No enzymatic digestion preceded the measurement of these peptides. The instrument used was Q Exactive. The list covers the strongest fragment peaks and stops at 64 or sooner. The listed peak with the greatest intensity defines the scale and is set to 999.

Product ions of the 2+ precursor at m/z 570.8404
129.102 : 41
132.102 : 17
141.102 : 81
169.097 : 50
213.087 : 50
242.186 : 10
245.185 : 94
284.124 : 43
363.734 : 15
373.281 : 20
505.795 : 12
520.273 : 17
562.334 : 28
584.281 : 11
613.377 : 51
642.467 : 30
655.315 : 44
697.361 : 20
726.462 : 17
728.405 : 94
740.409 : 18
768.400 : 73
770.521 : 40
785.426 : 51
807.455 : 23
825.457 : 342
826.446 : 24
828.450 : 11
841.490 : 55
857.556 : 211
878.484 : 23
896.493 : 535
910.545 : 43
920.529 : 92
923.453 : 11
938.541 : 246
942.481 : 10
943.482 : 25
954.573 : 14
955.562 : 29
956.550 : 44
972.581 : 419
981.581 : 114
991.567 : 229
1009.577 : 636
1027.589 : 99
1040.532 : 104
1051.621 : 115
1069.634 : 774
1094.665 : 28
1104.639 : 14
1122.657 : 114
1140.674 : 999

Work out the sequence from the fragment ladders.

Since the precursor at m/z 570.8404 has charge 2+, its neutral mass is 1139.666 Da.

Series: y; read from: C-terminus; start: water plus a proton (19.018):
y1 132.102: +113.084 = L/I
y2 245.185: +113.083 = L/I
y3 373.281: +128.096 = K
y5 642.467: +269.186 = a gap that fits L/I + R (order open)
y6 770.521: +128.054 = Q
y7 857.556: +87.035 = S
y8 972.581: +115.025 = D
y9 1069.634: +97.053 = P
What remains between the final y ion and the whole peptide (MH+)? 71.04 = A

b ladder, starting at 1.007 for a proton, read from the N-terminus:
b2 169.097: +168.090 = a gap that fits A + P (order open)
b3 284.124: +115.027 = D
b ion 655.315: +371.191 = a gap, left open
b ion 768.400: +113.085 = L/I
b ion 896.493: +128.093 = K
b ion 1009.577: +113.084 = L/I
Spacing between the final b ion and MH+ minus water: 113.09 = L/I

The complement of y 642.467 lies 156.10 from b 655.315: R

It matches APDSQRLKLL, which is 1139.666 Da by calculation. Telling L from I takes more than these masses.

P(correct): 0.99
Assigned peaks:
m/z 132.102: y1
m/z 245.185: y2
m/z 373.281: y3
m/z 642.467: y5
m/z 770.521: y6
m/z 857.556: y7
m/z 972.581: y8
m/z 1069.634: y9
m/z 169.097: b2
m/z 284.124: b3
m/z 655.315: b6
m/z 768.400: b7
m/z 896.493: b8
m/z 1009.577: b9
m/z 954.573: y8-H2O
m/z 955.562: y8-NH3
m/z 1051.621: y9-H2O
m/z 878.484: b8-H2O
m/z 991.567: b9-H2O
m/z 141.102: a2
m/z 740.409: a7
m/z 981.581: a9
m/z 1140.674: precursor
m/z 213.087: int. PD
m/z 242.186: int. LK
m/z 584.281: int. PDSQR
m/z 697.361: int. PDSQRL